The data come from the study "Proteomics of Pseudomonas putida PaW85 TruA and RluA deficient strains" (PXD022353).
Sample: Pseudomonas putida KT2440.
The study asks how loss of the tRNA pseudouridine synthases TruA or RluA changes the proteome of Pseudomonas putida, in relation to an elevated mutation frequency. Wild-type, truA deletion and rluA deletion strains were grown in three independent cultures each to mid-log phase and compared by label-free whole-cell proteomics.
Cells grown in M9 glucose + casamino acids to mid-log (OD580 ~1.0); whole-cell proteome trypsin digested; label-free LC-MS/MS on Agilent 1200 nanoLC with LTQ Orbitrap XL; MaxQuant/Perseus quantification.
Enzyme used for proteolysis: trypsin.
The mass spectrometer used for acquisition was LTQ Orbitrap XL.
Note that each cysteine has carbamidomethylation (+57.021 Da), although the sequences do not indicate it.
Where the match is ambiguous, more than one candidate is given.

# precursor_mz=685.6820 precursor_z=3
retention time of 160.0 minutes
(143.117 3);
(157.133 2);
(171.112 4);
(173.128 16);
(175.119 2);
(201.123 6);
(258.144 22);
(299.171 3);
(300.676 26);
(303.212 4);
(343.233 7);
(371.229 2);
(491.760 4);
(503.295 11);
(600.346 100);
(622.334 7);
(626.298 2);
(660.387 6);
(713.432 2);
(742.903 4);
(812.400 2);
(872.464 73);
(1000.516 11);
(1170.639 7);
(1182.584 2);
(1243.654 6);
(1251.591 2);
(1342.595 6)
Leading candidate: LPSVDHYLAEGCIPGGTLR (90%)
Mods: only the fixed ones | Elemental formula: C90H143N25O28S | Theoretical neutral mass: 2054.0255 Da | Intensity explained: 48% | Bond coverage: 6 of 18 | Protein's organism: Pseudomonas putida | Neutral mass: 2054.024 Da | Stretches of unproven order: L1-Y7, L8-G11, G15-L18
Assigned peaks:
(143.117 3) ?;
(157.133 2) ?;
(171.112 4) ?;
(173.128 16) ?;
(175.119 2) y1;
(201.123 6) ?;
(258.144 22) ?;
(299.171 3) ?;
(300.676 26) y6++;
(303.212 4) ?;
(343.233 7) ?;
(371.229 2) ?;
(491.760 4) ?;
(503.295 11) y5;
(600.346 100) y6;
(622.334 7) y12++;
(626.298 2) ?;
(660.387 6) ?;
(713.432 2) y7;
(742.903 4) ?;
(812.400 2) b7;
(872.464 73) ?;
(1000.516 11) ?;
(1170.639 7) ?;
(1182.584 2) b11;
(1243.654 6) y12;
(1251.591 2) ?;
(1342.595 6) b12